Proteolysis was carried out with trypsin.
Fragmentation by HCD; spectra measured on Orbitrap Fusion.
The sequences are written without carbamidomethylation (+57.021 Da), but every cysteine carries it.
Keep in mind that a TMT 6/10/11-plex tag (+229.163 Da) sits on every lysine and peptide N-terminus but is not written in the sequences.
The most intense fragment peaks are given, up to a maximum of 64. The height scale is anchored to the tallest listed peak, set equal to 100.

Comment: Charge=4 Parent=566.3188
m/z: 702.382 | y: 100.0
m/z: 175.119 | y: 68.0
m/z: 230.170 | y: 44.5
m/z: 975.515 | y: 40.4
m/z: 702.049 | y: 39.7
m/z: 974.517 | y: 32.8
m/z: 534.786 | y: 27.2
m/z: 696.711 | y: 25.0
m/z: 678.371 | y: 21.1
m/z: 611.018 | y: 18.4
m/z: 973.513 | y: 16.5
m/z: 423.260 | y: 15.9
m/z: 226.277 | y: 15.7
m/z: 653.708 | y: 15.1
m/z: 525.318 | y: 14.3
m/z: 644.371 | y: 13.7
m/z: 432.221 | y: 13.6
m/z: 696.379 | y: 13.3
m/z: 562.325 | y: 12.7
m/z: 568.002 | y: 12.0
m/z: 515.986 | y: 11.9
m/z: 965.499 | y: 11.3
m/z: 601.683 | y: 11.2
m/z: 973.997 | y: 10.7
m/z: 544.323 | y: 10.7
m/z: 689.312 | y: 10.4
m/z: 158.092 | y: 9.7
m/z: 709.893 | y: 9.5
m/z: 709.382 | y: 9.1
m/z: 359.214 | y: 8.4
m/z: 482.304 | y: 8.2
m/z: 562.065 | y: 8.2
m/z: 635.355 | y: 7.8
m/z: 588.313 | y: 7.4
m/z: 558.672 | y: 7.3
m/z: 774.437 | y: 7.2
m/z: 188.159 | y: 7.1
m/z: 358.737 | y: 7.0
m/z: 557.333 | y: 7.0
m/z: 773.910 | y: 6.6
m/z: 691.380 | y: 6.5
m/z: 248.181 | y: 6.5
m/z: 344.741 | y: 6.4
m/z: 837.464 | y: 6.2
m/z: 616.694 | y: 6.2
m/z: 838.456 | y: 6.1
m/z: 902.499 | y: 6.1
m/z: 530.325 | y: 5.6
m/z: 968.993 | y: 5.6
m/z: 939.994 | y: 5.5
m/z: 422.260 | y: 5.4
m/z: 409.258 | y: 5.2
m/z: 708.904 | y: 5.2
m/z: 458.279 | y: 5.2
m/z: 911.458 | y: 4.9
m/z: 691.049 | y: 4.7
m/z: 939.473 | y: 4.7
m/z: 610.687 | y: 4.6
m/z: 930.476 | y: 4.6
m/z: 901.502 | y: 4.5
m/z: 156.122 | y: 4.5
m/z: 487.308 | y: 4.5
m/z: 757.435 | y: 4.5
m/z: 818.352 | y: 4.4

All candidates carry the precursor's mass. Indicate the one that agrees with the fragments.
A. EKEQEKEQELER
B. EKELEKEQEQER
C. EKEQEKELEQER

B fits best.

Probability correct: 0.99
Peak identities: 175.12: y1, 432.22: y3, 689.31: y5, 818.35: y6, 588.31: y7^2, 709.38: y9^2, 773.91: y10^2, 635.36: y11^3, 359.21: b1, 358.74: b2^2, 423.26: b3^2, 544.32: b5^2, 482.30: b6^3, 525.32: b7^3, 568.00: b8^3, 611.02: b9^3, 653.71: b10^3, 696.71: b11^3, 158.09: y1-NH3, 562.07: precursor-NH3^4, 230.17: cleaved tag